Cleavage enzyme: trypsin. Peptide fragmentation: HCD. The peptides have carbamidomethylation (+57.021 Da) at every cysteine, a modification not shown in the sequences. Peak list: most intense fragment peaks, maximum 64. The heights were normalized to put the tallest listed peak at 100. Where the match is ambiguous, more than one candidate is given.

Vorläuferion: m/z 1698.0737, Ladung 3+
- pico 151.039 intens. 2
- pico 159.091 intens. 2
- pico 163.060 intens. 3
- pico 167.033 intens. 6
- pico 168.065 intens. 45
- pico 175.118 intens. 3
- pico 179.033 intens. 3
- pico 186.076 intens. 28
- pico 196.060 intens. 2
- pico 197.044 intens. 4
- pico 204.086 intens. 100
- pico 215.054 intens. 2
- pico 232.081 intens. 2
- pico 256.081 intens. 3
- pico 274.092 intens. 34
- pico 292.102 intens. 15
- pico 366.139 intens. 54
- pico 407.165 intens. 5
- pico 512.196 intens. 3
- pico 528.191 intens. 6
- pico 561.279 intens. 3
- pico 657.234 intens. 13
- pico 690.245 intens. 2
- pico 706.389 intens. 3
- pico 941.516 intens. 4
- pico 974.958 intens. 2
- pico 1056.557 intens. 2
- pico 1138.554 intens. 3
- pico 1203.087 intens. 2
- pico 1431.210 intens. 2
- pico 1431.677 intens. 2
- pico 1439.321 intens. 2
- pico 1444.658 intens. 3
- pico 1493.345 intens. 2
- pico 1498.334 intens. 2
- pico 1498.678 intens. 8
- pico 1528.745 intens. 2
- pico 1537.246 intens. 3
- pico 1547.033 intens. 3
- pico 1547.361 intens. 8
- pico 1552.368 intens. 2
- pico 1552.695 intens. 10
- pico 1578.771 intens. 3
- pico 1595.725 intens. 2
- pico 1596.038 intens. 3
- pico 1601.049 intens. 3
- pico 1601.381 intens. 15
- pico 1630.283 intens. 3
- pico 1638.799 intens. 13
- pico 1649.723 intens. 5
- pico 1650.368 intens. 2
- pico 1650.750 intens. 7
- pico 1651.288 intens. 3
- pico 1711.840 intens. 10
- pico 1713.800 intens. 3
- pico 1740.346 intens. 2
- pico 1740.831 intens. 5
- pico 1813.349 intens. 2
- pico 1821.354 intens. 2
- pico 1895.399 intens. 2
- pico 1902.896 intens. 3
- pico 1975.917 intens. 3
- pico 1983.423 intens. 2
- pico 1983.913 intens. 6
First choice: not identified
Measured neutral mass: 5091.199 Da